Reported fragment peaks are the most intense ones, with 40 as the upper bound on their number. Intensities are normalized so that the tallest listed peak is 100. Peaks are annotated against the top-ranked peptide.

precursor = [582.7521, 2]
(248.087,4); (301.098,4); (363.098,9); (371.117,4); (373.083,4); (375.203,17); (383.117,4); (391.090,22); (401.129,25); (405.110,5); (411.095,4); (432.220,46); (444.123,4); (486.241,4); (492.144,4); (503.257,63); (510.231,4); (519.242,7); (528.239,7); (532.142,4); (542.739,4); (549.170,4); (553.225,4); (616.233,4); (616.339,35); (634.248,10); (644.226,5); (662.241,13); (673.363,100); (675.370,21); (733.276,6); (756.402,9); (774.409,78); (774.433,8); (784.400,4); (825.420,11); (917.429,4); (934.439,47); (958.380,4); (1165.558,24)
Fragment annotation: y4 = 375.203; y5 = 432.220; y6 = 503.257; y7 = 616.339; y8 = 673.363; y9 = 774.409; y10 = 934.439; b3 = 391.090; b4 = 492.144; b5 = 549.170; b6 = 662.241; b7 = 733.276; y9-H2O = 756.402; y10-NH3 = 917.429; b3-H2O = 373.083; b6-H2O = 644.226; a3 = 363.098; a6 = 634.248
Possible peptides:
#1 DDC(cam)TGLAGGGNK (prob. 99%)
Modifications: carbamidomethylation on C3
Calculated monoisotopic mass: 1163.4877 Da
Error: +1.7 ppm
Species: Caulobacter vibrioides

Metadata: Derived from Caulobacter vibrioides NA1000. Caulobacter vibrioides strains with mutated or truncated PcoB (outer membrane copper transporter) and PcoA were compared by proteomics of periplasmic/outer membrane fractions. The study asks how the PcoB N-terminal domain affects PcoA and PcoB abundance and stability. Sample conditions: strain: NA1000; medium: PYE. Proteins were subjected to digestion with trypsin. Instrument: timsTOF Pro.